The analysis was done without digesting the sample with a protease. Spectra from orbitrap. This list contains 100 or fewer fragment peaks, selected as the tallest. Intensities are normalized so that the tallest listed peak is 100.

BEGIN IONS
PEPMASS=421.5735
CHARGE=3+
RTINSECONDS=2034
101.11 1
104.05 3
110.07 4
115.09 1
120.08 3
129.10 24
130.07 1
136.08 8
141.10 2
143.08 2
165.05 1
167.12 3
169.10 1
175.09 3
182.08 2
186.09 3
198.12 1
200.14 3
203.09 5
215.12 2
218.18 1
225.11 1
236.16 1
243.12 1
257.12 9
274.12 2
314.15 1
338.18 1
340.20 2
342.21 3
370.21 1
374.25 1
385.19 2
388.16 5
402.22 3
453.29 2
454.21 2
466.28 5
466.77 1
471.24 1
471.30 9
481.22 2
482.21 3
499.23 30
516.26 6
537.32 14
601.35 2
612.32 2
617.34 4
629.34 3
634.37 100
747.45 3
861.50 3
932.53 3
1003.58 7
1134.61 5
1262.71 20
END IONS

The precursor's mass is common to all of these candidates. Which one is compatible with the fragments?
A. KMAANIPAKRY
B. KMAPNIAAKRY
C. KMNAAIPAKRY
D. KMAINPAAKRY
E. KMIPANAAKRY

Chosen: A (KMAANIPAKRY).

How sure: 0.99
Fragment ions: 182.08 -> y1, 338.18 -> y2, 466.28 -> y3, 537.32 -> y4, 634.37 -> y5, 747.45 -> y6, 861.50 -> y7, 932.53 -> y8, 466.77 -> y8^2+, 1003.58 -> y9, 1134.61 -> y10, 402.22 -> b4, 516.26 -> b5, 629.34 -> b6, 617.34 -> y5-NH3, 243.12 -> b2-NH3, 314.15 -> b3-NH3, 385.19 -> b4-NH3, 499.23 -> b5-NH3, 612.32 -> b6-NH3, 101.11 -> a1, 601.35 -> a6, 1262.71 -> p, 115.09 -> int. AA-CO, 141.10 -> int. PA-CO, 143.08 -> int. AA, 169.10 -> int. PA, 175.09 -> int. MA-CO, 186.09 -> int. AN, 200.14 -> int. AK, 203.09 -> int. MA, 257.12 -> int. AAN, 274.12 -> int. MAA, 370.21 -> int. AANI, 388.16 -> int. MAAN, 453.29 -> int. PAKR, 104.05 -> Imm-M, 136.08 -> Imm-Y